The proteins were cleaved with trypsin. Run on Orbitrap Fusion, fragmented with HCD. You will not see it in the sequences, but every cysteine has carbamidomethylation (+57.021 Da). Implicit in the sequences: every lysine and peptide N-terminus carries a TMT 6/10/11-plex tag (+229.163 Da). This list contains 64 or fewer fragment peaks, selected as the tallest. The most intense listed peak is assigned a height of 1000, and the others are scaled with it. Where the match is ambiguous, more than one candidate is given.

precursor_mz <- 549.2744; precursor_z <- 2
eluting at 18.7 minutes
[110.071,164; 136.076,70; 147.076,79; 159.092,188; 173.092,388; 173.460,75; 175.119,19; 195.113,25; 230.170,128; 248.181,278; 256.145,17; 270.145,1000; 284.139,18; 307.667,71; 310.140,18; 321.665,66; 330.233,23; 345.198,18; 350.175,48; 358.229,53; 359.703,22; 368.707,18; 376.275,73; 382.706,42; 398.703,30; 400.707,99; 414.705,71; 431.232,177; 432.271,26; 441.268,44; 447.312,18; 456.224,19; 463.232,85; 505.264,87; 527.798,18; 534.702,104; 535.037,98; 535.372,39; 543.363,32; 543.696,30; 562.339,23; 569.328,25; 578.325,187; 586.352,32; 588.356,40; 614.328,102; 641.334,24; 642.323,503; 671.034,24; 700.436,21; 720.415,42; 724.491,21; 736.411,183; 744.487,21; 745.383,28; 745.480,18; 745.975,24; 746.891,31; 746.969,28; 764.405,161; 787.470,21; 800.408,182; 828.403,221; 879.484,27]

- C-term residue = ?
  Glycine [G].

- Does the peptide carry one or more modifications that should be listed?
  Yes. Modification(s): oxidation on M2.

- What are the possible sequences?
  1) QM[Oxidation]HWPPG - confident

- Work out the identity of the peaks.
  {"y2": 173.092, "y3": 270.145, "y4": 456.224, "b1": 358.229, "b2": 505.264, "b3": 642.323, "b4": 828.403, "b4^2": 414.705, "b5^2": 463.232, "b2-CH4SO": 441.268, "b3-CH4SO": 578.325, "b4-CH4SO": 764.405, "a1": 330.233, "a3": 614.328, "a4": 800.408, "internal PP": 195.113, "internal WP-CO": 256.145, "internal WP": 284.139, "imm(H)": 110.071, "imm(W)": 159.092, "cleaved tag": 230.170}

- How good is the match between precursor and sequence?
  Theoretical m/z = 549.2736, thus error = +1.4 ppm.

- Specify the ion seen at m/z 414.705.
  The ion b4^2 accounts for m/z 414.705: the first 4 residues (QMHW), charge 2+.